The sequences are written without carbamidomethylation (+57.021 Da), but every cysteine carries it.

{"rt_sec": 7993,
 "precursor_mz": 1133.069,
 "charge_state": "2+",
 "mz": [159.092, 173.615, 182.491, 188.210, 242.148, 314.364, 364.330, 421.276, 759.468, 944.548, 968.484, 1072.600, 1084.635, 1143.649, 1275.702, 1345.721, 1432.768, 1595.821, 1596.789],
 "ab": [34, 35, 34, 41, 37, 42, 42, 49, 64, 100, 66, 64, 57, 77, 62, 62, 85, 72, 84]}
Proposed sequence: SLEPGWYSAMAQGQAISTLVR
Chance of being right: 0.90
Monoisotopic mass: 2264.1260 Da | Bond coverage: 8 of 20 | Taxon: Homo sapiens | Order not fixed by the main ion series: S1-E3, P4-W6, A9-M10, G13-Q14, A15-R21
Assignments:
* 944.548 = y9
* 1432.768 = y14
* 1143.649 = y11
* 1595.821 = y15
* 968.484 = y18++
* 1072.600 = y10
* 759.468 = y7
* 1345.721 = y13
* 159.092 = immonium W

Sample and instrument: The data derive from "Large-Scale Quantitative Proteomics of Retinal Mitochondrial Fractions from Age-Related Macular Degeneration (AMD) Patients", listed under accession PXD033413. Origin (species): Homo sapiens. The sample: material: retinal pigment epithelium, organelle-enriched fraction; clinical group: early AMD (Minnesota Grading System stage 2). Peptides were generated by digestion with trypsin. Instrument = Orbitrap Fusion Lumos.